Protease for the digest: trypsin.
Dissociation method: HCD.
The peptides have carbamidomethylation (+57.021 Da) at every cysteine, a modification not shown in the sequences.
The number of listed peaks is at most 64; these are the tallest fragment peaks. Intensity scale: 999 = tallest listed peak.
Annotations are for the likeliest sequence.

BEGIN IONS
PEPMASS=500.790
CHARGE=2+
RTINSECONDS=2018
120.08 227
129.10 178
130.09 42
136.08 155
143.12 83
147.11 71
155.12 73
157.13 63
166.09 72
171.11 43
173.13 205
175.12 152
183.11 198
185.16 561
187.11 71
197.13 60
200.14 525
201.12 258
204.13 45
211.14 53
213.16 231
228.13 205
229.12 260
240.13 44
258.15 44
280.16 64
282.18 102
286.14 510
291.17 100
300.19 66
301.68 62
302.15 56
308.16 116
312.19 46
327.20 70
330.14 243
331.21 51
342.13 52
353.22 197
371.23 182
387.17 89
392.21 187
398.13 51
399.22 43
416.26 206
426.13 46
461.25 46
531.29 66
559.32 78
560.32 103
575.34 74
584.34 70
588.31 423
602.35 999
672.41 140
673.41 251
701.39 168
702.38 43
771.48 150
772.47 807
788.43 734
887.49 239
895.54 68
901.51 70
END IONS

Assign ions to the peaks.
147.11 -> y1 +K | 204.13 -> y2 +G | 291.17 -> y3 +S | 392.21 -> y4 +T | 602.35 -> y6 +PL | 301.68 -> y6^2+ | 887.49 -> y9 +DGL | 229.12 -> b2 +LD | 286.14 -> b3 +G | 399.22 -> b4 +L | 129.10 -> y1-H2O | 130.09 -> y1-NH3 | 187.11 -> y2-NH3 | 584.34 -> y6-H2O | 201.12 -> a2 | 258.15 -> a3 | 371.23 -> a4 | 312.19 -> PLT internal

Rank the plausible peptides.
LDGLPLTSGK
Conf.: 0.99
Runners-up: n/a

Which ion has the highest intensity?
m/z 602.35 represents y6, namely the last 6 residues (PLTSGK), charge 1+.